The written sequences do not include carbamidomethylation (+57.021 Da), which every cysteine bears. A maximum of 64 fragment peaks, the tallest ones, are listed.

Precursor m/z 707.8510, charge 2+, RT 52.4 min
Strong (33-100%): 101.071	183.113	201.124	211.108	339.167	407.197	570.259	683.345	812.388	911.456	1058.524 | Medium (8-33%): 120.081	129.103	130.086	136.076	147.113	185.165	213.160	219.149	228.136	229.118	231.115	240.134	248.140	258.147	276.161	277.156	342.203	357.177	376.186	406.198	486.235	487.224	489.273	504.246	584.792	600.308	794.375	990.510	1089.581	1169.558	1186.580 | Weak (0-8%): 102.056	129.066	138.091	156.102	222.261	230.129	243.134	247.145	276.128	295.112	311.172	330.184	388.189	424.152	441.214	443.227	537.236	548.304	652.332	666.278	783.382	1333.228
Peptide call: EVQFVELYMEK
Match confidence: 99%
Elemental formula: C65H99N13O20S; Theoretical neutral mass: 1413.6850 Da; Precursor error: +1.7 ppm; Source protein: Pyruvate decarboxylase (BJF96_g10023, A0A2J8D0J1); Location: 542-552; Species: Verticillium dahliae; Order not fixed by the main ion series: E1-V2, M9-E10
Matched peaks: 147.11 [y1 +K] | 407.20 [y3 +ME] | 570.26 [y4 +Y] | 683.35 [y5 +L] | 812.39 [y6 +E] | 911.46 [y7 +V] | 1058.52 [y8 +F] | 1186.58 [y9 +Q] | 229.12 [b2 +EV] | 357.18 [b3 +Q] | 504.25 [b4 +F] | 129.10 [y1-H2O] | 130.09 [y1-NH3] | 258.15 [y2-H2O] | 794.38 [y6-H2O] | 1169.56 [y9-NH3] | 584.79 [y9-H2O^2] | 211.11 [b2-H2O] | 339.17 [b3-H2O] | 486.24 [b4-H2O] | 487.22 [b4-NH3] | 102.06 [a1] | 201.12 [a2] | 219.15 [int(FV-CO)] | 228.14 [int(VQ)] | 243.13 [int(EL)] | 247.15 [int(FV)] | 277.16 [int(LY)] | 295.11 [int(YM)] | 342.20 [int(VEL)] | 376.19 [int(FVE)] | 388.19 [int(ELY-H2O)] | 406.20 [int(ELY)] | 424.15 [int(YME)] | 489.27 [int(FVEL)] | 537.24 [int(ELYM)] | 101.07 [imm Q] | 120.08 [imm F] | 136.08 [imm Y]

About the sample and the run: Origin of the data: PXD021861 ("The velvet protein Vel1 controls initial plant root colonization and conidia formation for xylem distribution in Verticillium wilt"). Derived from Verticillium dahliae JR2. The protease used was trypsin. The peptide ions were fragmented by HCD; the mass spectrometer was Q Exactive HF.